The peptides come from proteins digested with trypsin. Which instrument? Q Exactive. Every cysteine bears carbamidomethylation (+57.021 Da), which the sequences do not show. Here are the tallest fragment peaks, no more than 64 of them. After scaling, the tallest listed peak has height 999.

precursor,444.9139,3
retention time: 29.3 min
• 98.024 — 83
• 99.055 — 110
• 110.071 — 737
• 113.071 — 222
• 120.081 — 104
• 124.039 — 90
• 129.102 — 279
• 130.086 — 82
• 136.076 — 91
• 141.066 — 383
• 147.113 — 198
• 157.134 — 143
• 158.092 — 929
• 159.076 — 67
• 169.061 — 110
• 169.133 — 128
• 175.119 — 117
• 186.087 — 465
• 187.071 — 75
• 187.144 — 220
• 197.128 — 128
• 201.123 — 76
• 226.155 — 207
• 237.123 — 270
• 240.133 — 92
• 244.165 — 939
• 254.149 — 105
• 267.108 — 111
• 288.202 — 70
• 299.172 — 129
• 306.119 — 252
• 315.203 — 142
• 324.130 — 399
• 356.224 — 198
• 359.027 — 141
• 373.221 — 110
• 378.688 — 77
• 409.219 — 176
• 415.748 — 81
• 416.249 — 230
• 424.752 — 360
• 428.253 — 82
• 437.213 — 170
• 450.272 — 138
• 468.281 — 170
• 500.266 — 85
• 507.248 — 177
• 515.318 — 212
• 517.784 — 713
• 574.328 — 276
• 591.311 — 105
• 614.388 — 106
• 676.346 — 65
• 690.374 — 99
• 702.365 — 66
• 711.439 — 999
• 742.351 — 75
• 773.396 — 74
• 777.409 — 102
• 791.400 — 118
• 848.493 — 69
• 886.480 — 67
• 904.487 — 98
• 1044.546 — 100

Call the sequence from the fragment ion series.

For the precursor at m/z 444.9139 in charge state 3+, the neutral mass is 1331.720 Da.

y ladder, read from the C-terminal end, beginning with water plus a proton (19.018):
y1 147.113: +128.095 = K
y2 244.165: +97.052 = P
y3 315.203: +71.038 = A
y4 416.249: +101.046 = T
y5 515.318: +99.069 = V
y6 614.388: +99.070 = V
y7 711.439: +97.051 = P
y8 848.493: +137.054 = H
Intact peptide (MH+) less the final y ion: 484.23 = residues left unassigned

Here is the b series, read from the N-terminus and starting from a proton (1.007):
b2 186.087: +185.080 = a gap consistent with A + N, or G + Q
b3 299.172: +113.085 = L/I

Joining the ladders at b 299.172 and y 848.493: 186.07 = a gap consistent with W, or A + D, or E + G

Combined: [185.080]L[186.07]HPVVTAPK. These steps give only the mass of each gap. I and L are not distinguished.

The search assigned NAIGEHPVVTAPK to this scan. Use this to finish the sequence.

185.080 Da is NA, whose residues add up to 185.080.
186.07 Da is GE, whose residues add up to 186.064.
The peptide's calculated mass is 1331.720 Da.

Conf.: very strong
Fragment ions:
y7	711.439
y2	244.165
a2	158.092
imm(H)	110.071
y10++	517.784
b2	186.087
internal GEH	324.130
y8++	424.752
y1-H2O	129.102
y11++	574.328
internal GEH-H2O	306.119
y4	416.249
y5	515.318
y2-H2O	226.155
y7++	356.224
y1	147.113
internal IGEH	437.213
internal PVVTA	468.281
y3	315.203
b3	299.172
internal PV	197.128
internal PV-CO	169.133
internal EH	267.108
b2-NH3	169.061
y6	614.388
y1-NH3	130.086
y8-H2O++	415.748
internal VT	201.123
internal GE	187.071
y8	848.493
internal GE-CO	159.076